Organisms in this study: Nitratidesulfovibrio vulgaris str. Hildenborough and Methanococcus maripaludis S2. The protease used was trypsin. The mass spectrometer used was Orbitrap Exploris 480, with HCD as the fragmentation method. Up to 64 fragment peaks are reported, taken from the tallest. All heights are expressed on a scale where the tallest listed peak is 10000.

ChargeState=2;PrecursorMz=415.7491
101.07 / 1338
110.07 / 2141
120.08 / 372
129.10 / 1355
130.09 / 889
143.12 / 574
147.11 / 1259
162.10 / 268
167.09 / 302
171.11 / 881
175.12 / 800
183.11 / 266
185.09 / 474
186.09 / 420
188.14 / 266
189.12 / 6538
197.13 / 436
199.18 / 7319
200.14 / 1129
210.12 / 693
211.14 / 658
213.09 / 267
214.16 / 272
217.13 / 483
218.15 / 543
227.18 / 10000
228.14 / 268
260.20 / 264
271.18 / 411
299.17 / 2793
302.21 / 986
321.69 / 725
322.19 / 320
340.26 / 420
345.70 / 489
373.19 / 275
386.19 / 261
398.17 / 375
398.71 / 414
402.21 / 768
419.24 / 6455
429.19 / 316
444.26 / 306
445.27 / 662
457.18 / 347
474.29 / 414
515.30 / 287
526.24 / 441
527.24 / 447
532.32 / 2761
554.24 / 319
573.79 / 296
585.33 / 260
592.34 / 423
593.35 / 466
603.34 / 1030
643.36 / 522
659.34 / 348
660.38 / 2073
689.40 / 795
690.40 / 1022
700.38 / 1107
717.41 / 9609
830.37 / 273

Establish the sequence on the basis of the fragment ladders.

The precursor's neutral mass is 829.484 Da, given m/z 415.7491 and charge 2+.

y-ion series, C-terminus onward, starting at 19.018 (water plus a proton):
y1 175.12: +156.10 = R
y2 322.19: +147.07 = F
y3 419.24: +97.05 = P
y4 532.32: +113.08 = L/I
y5 660.38: +128.06 = Q
y6 717.41: +57.03 = G
Between the last y ion and the whole peptide (MH+): 113.08 = L/I

b ladder from the N-terminus, baseline proton = 1.007:
b2 171.11: +170.10 = a gap that could be A + V, or G + L/I
b3 299.17: +128.06 = Q

Match = IGQIPFR, mass (calc.) = 829.481 Da. Telling L from I takes more than these masses.

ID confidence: firm
Fragment ions: [(717.41, "y6"), (419.24, "y3"), (299.17, "b3"), (532.32, "y4"), (660.38, "y5"), (101.07, "immonium Q"), (700.38, "y6-NH3"), (171.11, "b2"), (175.12, "y1"), (402.21, "y3-NH3"), (143.12, "a2"), (643.36, "y5-NH3"), (271.18, "a3"), (120.08, "immonium F"), (322.19, "y2"), (515.30, "y4-NH3")]